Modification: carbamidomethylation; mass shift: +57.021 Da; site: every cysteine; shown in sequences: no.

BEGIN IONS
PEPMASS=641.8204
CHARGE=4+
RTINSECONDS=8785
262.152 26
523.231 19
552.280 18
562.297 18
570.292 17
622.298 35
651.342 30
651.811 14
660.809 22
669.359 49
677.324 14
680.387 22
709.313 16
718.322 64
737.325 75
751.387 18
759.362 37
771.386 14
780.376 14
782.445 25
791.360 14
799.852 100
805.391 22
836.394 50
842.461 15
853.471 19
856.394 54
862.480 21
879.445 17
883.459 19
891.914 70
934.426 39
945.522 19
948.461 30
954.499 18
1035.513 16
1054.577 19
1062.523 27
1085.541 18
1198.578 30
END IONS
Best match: TPNGSIVIALYDEEKEQDKGN(deam)SR, high, 95%
Molecular formula: C108H174N30O42; Explained intensity: 57%; Cleavages seen: 13 of 22; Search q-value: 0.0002; Observed mass: 2563.252 Da
Fragment matches:
- 262.152: y2
- 552.280: b6-18
- 562.297: y5
- 570.292: b6
- 651.342: b7-18
- 660.809: y11^2+
- 669.359: b7
- 677.324: y6
- 709.313: y12-18^2+
- 718.322: y12^2+
- 782.445: b8
- 799.852: y13^2+
- 805.391: y7
- 856.394: y14^2+
- 891.914: y15^2+
- 934.426: y8
- 948.461: y16^2+
- 1062.523: y9
- 1085.541: b20-18^2+

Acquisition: The study covers Homo sapiens and Toxoplasma gondii RH. The sample: strain: RH AP2XII-1 mAID / AP2XI-2 mAID; material: infected human foreskin fibroblast cells; genotype: AP2XII-1 and AP2XI-2 conditional double knockdown (auxin-inducible degron); treatment: indole-3-acetic acid (AP2 depletion); time: 48 h; medium: DMEM with 10% fetal bovine serum. The proteins were cleaved with trypsin. Instrument: Q Exactive HF.